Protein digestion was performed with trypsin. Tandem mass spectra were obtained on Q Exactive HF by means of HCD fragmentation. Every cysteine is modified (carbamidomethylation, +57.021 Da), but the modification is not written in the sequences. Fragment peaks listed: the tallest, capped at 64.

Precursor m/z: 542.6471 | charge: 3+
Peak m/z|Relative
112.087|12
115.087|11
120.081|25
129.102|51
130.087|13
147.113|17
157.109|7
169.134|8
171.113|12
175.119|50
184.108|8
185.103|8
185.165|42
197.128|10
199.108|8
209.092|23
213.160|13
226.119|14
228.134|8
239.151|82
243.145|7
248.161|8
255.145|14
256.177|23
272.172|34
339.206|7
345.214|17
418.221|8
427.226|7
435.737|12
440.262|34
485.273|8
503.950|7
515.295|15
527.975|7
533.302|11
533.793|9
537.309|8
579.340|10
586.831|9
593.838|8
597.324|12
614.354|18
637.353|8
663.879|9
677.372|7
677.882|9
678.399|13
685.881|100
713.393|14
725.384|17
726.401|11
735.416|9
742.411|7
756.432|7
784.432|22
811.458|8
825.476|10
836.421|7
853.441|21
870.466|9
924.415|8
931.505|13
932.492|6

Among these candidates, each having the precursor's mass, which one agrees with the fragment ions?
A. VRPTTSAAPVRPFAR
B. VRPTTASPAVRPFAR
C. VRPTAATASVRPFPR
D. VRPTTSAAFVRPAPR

Answer D: VRPTTSAAFVRPAPR. Series b and y, matched ions: 8 for A, 7 for B, 8 for C and 12 for D.

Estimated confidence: 0.99
Ion assignments: y1 +R at 175.12 | y2 +P at 272.17 | y4 +PA at 440.26 | y11 2+ at 586.83 | y12 2+ +T at 637.35 | y13 2+ +P at 685.88 | b2 +VR at 256.18 | b7 at 713.39 | b8 +A at 784.43 | b9 +F at 931.51 | b11 2+ +VR at 593.84 | b13 2+ +PA at 677.88 | y1-H2O at 157.11 | y2-NH3 at 255.15 | y5-NH3 at 579.34 | y6-NH3 at 678.40 | y7-NH3 at 825.48 | y13-NH3 2+ at 677.37 | b2-NH3 at 239.15 | b2-NH3 2+ at 120.08 | a8 at 756.43 | internal PT-CO at 171.11 | internal PT at 199.11 | imm. R-NH3 at 112.09